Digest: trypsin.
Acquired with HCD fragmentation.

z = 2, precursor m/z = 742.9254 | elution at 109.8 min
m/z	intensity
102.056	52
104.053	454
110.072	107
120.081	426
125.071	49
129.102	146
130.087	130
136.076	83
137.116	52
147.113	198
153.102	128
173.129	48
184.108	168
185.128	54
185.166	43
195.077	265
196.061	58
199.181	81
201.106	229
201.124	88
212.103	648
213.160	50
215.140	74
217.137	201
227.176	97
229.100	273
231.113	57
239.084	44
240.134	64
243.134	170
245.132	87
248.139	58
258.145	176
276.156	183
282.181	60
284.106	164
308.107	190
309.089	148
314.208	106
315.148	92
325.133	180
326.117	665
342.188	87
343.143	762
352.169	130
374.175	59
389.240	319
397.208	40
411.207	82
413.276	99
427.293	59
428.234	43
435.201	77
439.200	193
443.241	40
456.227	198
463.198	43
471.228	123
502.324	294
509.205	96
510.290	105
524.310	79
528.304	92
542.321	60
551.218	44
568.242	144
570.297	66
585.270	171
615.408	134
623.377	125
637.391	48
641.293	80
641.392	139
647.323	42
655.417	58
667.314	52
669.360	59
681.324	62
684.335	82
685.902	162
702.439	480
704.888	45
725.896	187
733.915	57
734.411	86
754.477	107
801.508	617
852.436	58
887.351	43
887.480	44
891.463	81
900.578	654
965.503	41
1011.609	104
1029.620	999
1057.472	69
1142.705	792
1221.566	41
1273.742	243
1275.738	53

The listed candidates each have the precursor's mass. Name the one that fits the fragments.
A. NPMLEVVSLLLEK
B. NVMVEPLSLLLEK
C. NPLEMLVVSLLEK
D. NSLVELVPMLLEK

A, which is NPMLEVVSLLLEK.

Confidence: 99%
Matched peaks: imm E (102.056) | imm M (104.053) | y1-H2O+ (129.102) | y1-NH3+ (130.087) | y1+ (147.113) | internal-SL-CO (173.129) | a2+ (184.108) | b2-NH3+ (195.077) | internal-LL-CO (199.181) | internal-PM-CO (201.106) | internal-SL (201.124) | b2+ (212.103) | internal-LE-CO (215.140) | internal-ML-CO (217.137) | internal-LL (227.176) | internal-PM (229.100) | internal-LE (243.134) | internal-ML (245.132) | y2-H2O+ (258.145) | y2+ (276.156) | internal-SLL (314.208) | a3+ (315.148) | b3-H2O+ (325.133) | b3-NH3+ (326.117) | internal-PML (342.188) | b3+ (343.143) | internal-MLE (374.175) | y3+ (389.240) | internal-VSLL (413.276) | internal-SLLL (427.293) | a4+ (428.234) | b4-NH3+ (439.200) | b4+ (456.227) | internal-PMLE (471.228) | y4+ (502.324) | b5-NH3+ (568.242) | internal-PMLEV (570.297) | b5+ (585.270) | y5+ (615.408) | b6-NH3+ (667.314) | internal-PMLEVV (669.360) | b6+ (684.335) | y12++ (685.902) | y6+ (702.439) | precursor-H2O++ (733.915) | precursor-NH3++ (734.411) | y7+ (801.508) | b8-H2O+ (852.436) | y8+ (900.578) | y9-H2O+ (1011.609) | y9+ (1029.620) | y10+ (1142.705) | y11+ (1273.742)